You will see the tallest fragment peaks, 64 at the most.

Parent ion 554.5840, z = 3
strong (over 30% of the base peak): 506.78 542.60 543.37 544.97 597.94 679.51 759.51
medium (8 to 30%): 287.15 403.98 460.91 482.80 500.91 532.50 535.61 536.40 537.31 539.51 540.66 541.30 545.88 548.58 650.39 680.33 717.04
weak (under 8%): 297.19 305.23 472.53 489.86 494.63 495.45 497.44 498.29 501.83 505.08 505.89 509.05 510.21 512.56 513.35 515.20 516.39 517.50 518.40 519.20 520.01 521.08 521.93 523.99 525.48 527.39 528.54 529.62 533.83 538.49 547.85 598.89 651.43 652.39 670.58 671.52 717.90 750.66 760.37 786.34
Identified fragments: 650.39 y6 | 403.98 y7++ | 460.91 y8++ | 540.66 y9++ | 597.94 y10++ | 679.51 y11++ | 759.51 y12++ | 305.23 b3 | 287.15 b3-H2O | 506.78 b8++ or y12+++ | 548.58 precursor-H2O+++ | 651.43 y6 isotope
Leading candidate: GSC[+57.0215]YNC[+57.0215]NRPGHIAR
Confidence: 99%
Molecular formula: C66H104N26O21S2 | Monoisotopic mass: 1660.7311 Da | Intensity explained: 44% | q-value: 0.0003

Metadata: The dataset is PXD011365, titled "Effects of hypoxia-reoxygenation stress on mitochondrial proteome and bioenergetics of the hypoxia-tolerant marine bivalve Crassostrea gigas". Derived from Magallana gigas. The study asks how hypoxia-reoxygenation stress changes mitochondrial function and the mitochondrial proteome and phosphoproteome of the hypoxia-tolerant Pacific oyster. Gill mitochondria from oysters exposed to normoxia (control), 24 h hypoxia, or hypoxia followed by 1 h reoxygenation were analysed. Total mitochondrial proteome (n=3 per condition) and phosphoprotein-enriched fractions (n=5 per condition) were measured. Sample details: material: gill mitochondria; extract: phosphoprotein-enriched mitochondrial proteins. The proteins underwent trypsin digestion. Fragmentation: CID. Fragments were measured at unit resolution, so match them within 0.5 m/z.